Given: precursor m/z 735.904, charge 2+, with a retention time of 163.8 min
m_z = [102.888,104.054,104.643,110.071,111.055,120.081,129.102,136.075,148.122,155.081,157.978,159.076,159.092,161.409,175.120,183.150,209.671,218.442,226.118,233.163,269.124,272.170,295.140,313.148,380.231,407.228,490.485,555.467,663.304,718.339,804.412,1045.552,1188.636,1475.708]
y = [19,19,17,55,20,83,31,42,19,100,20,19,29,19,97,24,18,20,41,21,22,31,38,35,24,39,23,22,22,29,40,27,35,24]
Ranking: {"PGASLAAVGSETGVVR": "good, 90%"}
Elemental formula: C62H107N19O22 | Calculated mass: 1469.7838 Da | Backbone bonds with an ion: 6 of 15 | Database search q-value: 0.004 | Observed mass: 1469.793 Da | Peptide ends: one end was not made by the enzyme | Residues the ladder does not order: P1-G2, A6-V8, G9-V15
Matched peaks:
- b2, 155.081
- y1, 175.120
- b3, 226.118
- b4-H2O, 295.140
- b4, 313.148
- y8, 804.412
- y11, 1045.552

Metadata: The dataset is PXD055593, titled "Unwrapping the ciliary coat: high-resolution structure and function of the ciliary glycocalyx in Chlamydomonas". Organism(s): Chlamydomonas reinhardtii. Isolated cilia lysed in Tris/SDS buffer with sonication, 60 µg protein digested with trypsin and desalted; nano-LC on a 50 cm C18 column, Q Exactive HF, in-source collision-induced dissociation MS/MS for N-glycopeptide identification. Recorded for this sample: strain: M32; genotype: wild type; material: isolated cilia. Peptides were generated by digestion with trypsin. Acquisition details: instrument Q Exactive HF, fragmentation HCD.